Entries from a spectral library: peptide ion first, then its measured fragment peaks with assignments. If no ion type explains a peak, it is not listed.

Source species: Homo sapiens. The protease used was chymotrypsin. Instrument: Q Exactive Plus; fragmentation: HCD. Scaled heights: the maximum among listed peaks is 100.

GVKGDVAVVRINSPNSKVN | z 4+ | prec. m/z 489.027
(129.102, 100) (a2); (133.061, 12) (y1); (157.097, 8) (b2); (321.166, 8) (y6-NH3++); (329.680, 18) (y6++); (400.217, 8) (internal-VKGD); (429.247, 8) (y4-H2O); (439.222, 9) (b5-H2O)
(447.254, 10) (y4); (457.236, 15) (b5); (556.304, 32) (b6); (561.296, 12) (y5); (604.855, 10) (b12++); (614.338, 15) (y11++); (627.344, 23) (b7); (639.368, 8) (b13-H2O++)
(641.320, 8) (y6-NH3); (648.374, 11) (b13++); (658.359, 10) (y6); (663.879, 11) (y12++)
Estimated confidence: confident, 99%